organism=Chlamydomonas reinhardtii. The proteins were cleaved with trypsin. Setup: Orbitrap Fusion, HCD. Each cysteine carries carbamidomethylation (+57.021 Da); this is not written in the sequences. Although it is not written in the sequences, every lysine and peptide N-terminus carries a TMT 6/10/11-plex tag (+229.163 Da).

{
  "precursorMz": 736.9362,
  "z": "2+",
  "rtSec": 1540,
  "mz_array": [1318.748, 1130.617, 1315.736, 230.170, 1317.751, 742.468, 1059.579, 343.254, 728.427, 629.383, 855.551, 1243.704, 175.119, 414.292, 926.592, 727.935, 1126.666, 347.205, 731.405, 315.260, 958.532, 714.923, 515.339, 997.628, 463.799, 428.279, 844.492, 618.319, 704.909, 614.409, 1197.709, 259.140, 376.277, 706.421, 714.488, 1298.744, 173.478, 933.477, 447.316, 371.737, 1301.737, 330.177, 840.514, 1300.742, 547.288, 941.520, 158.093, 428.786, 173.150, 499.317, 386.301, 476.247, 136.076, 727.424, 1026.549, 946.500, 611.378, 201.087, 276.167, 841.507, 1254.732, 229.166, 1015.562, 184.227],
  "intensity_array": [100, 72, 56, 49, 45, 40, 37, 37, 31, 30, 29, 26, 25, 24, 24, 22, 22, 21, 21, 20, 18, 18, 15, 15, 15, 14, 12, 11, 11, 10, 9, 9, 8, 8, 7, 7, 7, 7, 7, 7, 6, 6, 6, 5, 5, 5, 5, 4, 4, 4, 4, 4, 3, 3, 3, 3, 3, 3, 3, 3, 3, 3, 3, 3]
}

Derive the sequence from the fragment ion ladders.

Precursor (2+) at m/z 736.9362: neutral mass 1471.858 Da.

Start at 19.018 (water plus a proton) and follow the y series from the C-terminus:
y1 175.119: +156.101 = R
y2 276.167: +101.048 = T
y3 347.205: +71.038 = A
y4 476.247: +129.042 = E
y5 547.288: +71.041 = A
y6 618.319: +71.031 = A
y7 731.405: +113.086 = L/I
y8 844.492: +113.087 = L/I
y9 958.532: +114.040 = N
y10 1059.579: +101.047 = T
y11 1130.617: +71.038 = A
From the end of the y ladder to the whole peptide (MH+): 342.25 = L/I with the terminal +229.16

Start at 1.007 (a proton) and follow the b series from the N-terminus:
b1 343.254: +342.247 = L/I with the terminal +229.16
b2 414.292: +71.038 = A
b3 515.339: +101.047 = T
b4 629.383: +114.044 = N
b5 742.468: +113.085 = L/I
b6 855.551: +113.083 = L/I
b7 926.592: +71.041 = A
b8 997.628: +71.036 = A
b9 1126.666: +129.038 = E
b10 1197.709: +71.043 = A
b11 1298.744: +101.035 = T
Difference between MH+ less water and the last b ion: 156.11 = R

We match the spectrum to LATNILAAEATR, calculated mass 1471.856 Da. The mass differences alone cannot distinguish L from I.

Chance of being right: 99%
Peaks accounted for: 158.093 is y1-17, 175.119 is y1, 201.087 is AE internal, 230.170 is tag ion, 259.140 is y2-17, 276.167 is y2, 315.260 is a1, 330.177 is y3-17, 343.254 is b1, 347.205 is y3, 386.301 is a2, 414.292 is b2, 476.247 is y4, 515.339 is b3, 547.288 is y5, 611.378 is b4-18, 618.319 is y6, 629.383 is b4, 727.935 is parent-18^2, 728.427 is parent-17^2, 731.405 is y7, 742.468 is b5, 844.492 is y8, 855.551 is b6, 926.592 is b7, 958.532 is y9, 997.628 is b8, 1059.579 is y10, 1126.666 is b9, 1130.617 is y11, 1197.709 is b10, 1298.744 is b11